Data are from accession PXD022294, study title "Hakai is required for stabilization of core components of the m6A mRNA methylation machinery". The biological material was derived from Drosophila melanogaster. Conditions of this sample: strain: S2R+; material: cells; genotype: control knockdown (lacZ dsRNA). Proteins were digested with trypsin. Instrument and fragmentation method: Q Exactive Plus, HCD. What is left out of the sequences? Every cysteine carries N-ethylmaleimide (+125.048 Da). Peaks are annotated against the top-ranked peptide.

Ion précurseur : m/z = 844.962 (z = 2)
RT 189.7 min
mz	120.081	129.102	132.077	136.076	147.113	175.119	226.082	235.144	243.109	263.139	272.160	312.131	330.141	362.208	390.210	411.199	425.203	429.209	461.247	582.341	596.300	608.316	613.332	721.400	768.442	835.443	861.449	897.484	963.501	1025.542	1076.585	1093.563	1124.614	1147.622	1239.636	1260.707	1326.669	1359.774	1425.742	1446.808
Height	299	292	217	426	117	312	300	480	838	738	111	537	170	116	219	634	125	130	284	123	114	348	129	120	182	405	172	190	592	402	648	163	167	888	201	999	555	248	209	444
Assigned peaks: y1 +R at 175.119; y3 +SQ at 390.210; y4 +A at 461.247; y5 +F at 608.316; y6 +L at 721.400; y7 +N at 835.443; y8 +Q at 963.501; y9 +L at 1076.585; y10 +A at 1147.622; y11 +L at 1260.707; y12 +V at 1359.774; y13 +S at 1446.808; b2 +NQ at 243.109; b3 +S at 330.141; b4 +V at 429.209; b6 +LA at 613.332; b2-NH3 at 226.082; b3-H2O at 312.131; b4-H2O at 411.199; b6-NH3 at 596.300; imm. F at 120.081
Interpretation: NQSVLALQNLFASQR [strong, 90%]
Modified residues: none
Bonds covered: 12 of 14
Protein match: LD20667p (Zir, Q9VPI9)
Location: 1449-1463
Order not fixed by the main ion series: N1-Q2, S13-Q14